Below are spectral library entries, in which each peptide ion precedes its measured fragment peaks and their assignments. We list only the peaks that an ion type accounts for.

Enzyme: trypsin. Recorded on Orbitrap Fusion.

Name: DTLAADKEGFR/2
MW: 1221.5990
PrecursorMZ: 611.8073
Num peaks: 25
175.1181 198 y1
185.1278 87 internal LA
189.0862 164 a2
199.0714 90 b2-H2O
217.0808 381 b2
312.1546 640 b3-H2O
330.1646 349 b3
376.1908 88 y6++
379.2074 263 y3
386.2025 102 internal AADK
401.2022 321 b4
411.7068 132 y7++
447.2264 509 y8++
472.2395 126 b5
503.7684 630 y9++
508.2522 178 y4
554.2910 273 y10++
602.7996 235 parent-H2O++
603.2986 270 parent-NH3++
636.3464 367 y5
751.3720 560 y6
822.4089 999 y7
844.4026 108 b8
893.4456 996 y8
1006.5327 195 y9
Confidence in the match: confident, 99%